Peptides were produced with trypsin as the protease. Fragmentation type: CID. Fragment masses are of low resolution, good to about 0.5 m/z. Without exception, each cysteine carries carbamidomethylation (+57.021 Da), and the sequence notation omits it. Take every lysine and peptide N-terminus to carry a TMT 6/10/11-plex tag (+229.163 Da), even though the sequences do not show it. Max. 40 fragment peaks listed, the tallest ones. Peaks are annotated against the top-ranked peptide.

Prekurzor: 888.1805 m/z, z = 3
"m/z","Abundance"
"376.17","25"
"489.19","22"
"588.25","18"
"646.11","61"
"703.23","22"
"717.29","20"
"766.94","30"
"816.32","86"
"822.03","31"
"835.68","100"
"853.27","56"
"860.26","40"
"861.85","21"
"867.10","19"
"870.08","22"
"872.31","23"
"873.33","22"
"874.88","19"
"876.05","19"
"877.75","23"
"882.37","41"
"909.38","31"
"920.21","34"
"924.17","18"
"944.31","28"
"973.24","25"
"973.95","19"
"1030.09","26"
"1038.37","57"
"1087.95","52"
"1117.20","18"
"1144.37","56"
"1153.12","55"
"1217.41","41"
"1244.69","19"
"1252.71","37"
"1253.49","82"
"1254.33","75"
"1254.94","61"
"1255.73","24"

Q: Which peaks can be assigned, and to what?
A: 376.17 y(1), 588.25 y(3), 717.29 y(4), 646.11 y(7)^2+, 766.94 y(9)^2+, 860.26 y(10)^2+, 924.17 y(11)^2+, 1030.09 y(13)^2+, 1117.20 y(15)^2+, 1153.12 y(16)^2+, 703.23 b(5), 816.32 b(6), 944.31 b(7), 909.38 b(12)^2+, 973.24 b(13)^2+, 1038.37 b(14)^2+, 1087.95 b(15)^2+, 1144.37 b(16)^2+, 489.19 y(2) or a(3), 882.37 parent-18^3+

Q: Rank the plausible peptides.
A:
* EASSVLQWLESKEEVLK [99%]

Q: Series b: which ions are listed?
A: b5, b6, b7, b12, b13, b14, b15 and b16.